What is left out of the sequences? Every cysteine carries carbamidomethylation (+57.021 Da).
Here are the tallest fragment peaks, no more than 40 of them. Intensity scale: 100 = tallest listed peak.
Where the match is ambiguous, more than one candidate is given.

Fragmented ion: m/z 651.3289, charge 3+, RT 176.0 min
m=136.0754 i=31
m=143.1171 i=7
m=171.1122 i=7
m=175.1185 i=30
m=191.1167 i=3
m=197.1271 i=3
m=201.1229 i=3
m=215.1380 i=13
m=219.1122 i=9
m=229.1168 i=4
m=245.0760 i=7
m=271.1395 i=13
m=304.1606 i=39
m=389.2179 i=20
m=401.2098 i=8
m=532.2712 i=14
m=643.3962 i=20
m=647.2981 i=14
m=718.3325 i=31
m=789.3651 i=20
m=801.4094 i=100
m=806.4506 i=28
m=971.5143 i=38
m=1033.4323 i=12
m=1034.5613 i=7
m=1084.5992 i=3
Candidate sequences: {"IRLPYYLDEAADIDER": 0.99}
Precursor error: -2.0 ppm | Backbone bonds with an ion: 10 of 15 | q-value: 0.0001 | Organism: Pseudomonas putida | Precursor neutral mass: 1950.965 Da | Order not shown by the fragments: I1-Y5, I13-D14
Annotation:
  136.0754 immonium Y
  175.1185 y1
  201.1229 int LD-CO
  229.1168 int LD
  245.0760 int DE
  304.1606 y2
  532.2712 y4
  643.3962 b5
  647.2981 y5
  718.3325 y6
  789.3651 y7
  806.4506 b6
  1033.4323 y9
  1034.5613 b8

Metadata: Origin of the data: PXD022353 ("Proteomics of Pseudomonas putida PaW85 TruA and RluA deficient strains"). Species of origin: Pseudomonas putida KT2440. Conditions of this sample: strain: PaW85 (KT2440 isogenic); material: whole cells; genotype: rluA deletion; medium: M9 glucose + casamino acids; time: mid-log phase. Digestion: trypsin. Instrument of acquisition: LTQ Orbitrap XL.